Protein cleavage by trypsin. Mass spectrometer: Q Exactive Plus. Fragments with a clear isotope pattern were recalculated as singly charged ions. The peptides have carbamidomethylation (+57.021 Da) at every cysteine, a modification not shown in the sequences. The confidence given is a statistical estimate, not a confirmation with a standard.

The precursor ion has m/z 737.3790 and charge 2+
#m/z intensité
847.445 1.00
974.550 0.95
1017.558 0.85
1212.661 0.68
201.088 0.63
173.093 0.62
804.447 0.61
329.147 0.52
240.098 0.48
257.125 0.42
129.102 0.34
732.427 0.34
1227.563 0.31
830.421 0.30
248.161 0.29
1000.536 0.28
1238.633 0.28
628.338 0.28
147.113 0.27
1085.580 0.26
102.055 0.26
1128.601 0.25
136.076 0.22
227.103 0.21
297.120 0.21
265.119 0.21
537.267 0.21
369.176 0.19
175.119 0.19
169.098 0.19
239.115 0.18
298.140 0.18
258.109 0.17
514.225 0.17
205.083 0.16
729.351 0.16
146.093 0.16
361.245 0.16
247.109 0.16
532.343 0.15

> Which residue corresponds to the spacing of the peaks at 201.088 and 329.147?
Observed difference: 128.059. Matching residue: glutamine (Q). Residue mass: 128.059.

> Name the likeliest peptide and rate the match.
1. AEQQGIDAEK[+43.0058]LTK, good

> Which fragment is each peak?
102.055 immonium E, 129.102 y1-H2O, 147.113 y1, 173.093 a2, 201.088 b2, 240.098 EQ-H2O internal, 248.161 y2, 257.125 QQ internal, 258.109 EQ internal, 329.147 b3, 361.245 y3, 514.225 b5, 532.343 y4, 628.338 y11-H2O++, 732.427 y6, 830.421 y7-NH3, 847.445 y7, 1000.536 y9-NH3, 1017.558 y9, 1128.601 y10-NH3

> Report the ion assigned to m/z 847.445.
The ion y7 accounts for m/z 847.445: the last 7 residues (DAEKLTK), charge 1+.

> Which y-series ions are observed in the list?
y1, y2, y3, y4, y6, y7 and y9.

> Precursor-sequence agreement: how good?
Using the theoretical m/z of 737.3808, one obtains an error of -2.5 ppm.

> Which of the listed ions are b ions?
b2, b3 and b5.